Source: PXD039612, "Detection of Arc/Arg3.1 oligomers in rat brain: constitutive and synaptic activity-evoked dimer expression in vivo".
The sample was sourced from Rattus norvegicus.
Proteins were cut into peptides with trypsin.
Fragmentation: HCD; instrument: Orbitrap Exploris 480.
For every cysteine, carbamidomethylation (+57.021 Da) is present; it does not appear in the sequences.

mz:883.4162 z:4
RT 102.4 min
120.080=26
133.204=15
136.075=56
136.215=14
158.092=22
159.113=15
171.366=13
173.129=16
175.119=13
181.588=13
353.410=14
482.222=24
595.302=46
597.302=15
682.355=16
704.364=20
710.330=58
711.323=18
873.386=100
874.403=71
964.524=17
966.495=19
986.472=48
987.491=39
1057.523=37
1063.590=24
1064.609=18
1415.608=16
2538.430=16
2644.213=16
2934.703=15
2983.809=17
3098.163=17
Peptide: NATLSVHQLVENTDETYSIDNEALYDICFR, strong
Monoisotopic mass: 3529.6307 Da
Mass error: +1.4 ppm
Observed mass: 3529.636 Da
Order not shown by the fragments: N1-L9, E11-T13, D14-I19, D20-E22, C28-F29
Annotated peaks:
120.080 F immonium
136.075 Y immonium
158.092 a2
175.119 y1
482.222 y3
595.302 y4
704.364 b13²⁺
710.330 y5
873.386 y6
964.524 b9
986.472 y7
1057.523 y8
1063.590 b10
1415.608 y11